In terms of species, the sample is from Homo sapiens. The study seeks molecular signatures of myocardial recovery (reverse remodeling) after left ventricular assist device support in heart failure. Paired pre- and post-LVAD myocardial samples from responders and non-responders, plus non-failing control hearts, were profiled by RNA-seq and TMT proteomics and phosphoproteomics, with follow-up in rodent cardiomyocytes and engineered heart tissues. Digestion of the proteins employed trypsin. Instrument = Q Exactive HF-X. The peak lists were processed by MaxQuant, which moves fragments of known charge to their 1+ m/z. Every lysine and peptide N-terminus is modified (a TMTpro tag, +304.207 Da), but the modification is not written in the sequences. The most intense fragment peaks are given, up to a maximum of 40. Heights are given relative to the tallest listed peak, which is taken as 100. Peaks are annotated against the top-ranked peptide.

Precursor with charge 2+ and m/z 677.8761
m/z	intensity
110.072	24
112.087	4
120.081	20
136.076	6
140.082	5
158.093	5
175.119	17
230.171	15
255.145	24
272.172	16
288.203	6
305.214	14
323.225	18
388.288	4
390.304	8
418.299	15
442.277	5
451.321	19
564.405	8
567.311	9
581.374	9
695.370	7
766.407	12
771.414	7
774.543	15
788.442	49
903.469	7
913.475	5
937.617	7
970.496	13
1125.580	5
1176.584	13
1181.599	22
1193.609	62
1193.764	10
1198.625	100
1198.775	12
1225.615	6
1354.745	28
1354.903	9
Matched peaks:
788.442 → y7
1354.745 → prec
255.145 → y2-NH3
120.081 → immonium F
175.119 → y1
272.172 → y2
305.214 → whole tag
970.496 → b6
766.407 → b4
567.311 → b2
695.370 → b3
903.469 → y8
771.414 → y7-NH3
442.277 → y4
158.093 → y1-NH3
913.475 → b5
112.087 → immonium R-NH3
What it could be:
1. FDQAFGLPR - secure
Theoretical neutral mass: 1353.7366 Da | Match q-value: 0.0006 | Precursor neutral mass: 1353.738 Da | Stretches of unproven order: none